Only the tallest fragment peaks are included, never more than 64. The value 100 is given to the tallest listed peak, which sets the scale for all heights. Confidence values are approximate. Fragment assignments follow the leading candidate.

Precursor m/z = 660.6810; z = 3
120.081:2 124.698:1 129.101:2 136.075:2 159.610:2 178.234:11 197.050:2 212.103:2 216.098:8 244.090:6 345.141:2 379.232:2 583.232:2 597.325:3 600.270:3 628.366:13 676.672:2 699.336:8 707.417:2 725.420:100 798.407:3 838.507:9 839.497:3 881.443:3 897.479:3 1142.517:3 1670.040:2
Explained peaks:
* 628.37 = y6
* 725.42 = y7 +P
* 838.51 = y8 +L
* 699.34 = b7
* 798.41 = b8 +V
* 1142.52 = b11 +TNE
* 129.10 = y1-H2O
* 707.42 = y7-H2O
* 881.44 = b9-H2O
* 216.10 = internal TN
* 345.14 = internal TNE
* 379.23 = internal LPPA
Match: VNGGELEVTNELPPALAEK
Reliability: probable
Calculated mass: 1979.0211 Da
Precursor mass error: +0.0 ppm
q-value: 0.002
Measured neutral mass: 1979.021 Da
Order taken from the database: V1-E7, T9-E11, P14-K19

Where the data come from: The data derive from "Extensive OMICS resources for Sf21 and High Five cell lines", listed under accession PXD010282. Species listed for the study: Spodoptera frugiperda and Trichoplusia ni. Experimental condition: strain: High Five; material: cells; extract: tryptic peptides, high pH reversed-phase prefractionated; method: MaxQuant Andromeda peak list, HCD FTMS. Proteolysis: trypsin. The software merged each recognised isotope cluster into one peak at charge 1.